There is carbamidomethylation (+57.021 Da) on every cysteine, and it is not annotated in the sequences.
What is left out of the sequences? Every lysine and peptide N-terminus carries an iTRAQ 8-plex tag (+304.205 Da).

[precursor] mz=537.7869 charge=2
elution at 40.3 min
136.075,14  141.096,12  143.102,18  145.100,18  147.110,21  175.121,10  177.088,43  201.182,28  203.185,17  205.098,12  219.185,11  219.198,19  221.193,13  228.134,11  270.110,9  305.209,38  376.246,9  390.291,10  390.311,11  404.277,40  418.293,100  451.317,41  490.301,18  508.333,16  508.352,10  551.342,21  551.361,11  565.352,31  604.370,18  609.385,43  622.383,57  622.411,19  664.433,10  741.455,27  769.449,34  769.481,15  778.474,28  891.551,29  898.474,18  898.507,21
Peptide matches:
  IFGFESA, fairly high
Mods: only the fixed ones | Calculated mass: 1073.5700 Da | Explained intensity: 36% | Bonds covered: 4 of 6 | Source protein: Uncharacterized protein (Ahy_B01g051960, A0A445AN79) | Taxon: Arachis hypogaea | Order taken from the database: F2-G3, S6-A7
Labelled peaks:
177.09 → y2
305.21 → intact tag
418.29 → b1
604.37 → b3-H2O
622.38 → b3
741.46 → a4
769.45 → b4
898.51 → b5
Probably mixed in: VFLNIITGK/3 at m/z 538.34, with y1 451.32, y3 609.39, b3 664.43, b4 778.47, b5 891.55

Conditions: The analysed material came from Arachis hypogaea. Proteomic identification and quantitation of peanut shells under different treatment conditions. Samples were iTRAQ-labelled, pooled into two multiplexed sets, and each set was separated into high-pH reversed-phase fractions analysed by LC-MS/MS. Sample details: run type: fraction series; material: shell; extract: high-pH reversed-phase peptide fraction; itraq channels: mixed treatment conditions. Proteins were proteolysed with trypsin. Data were collected on TripleTOF 5600.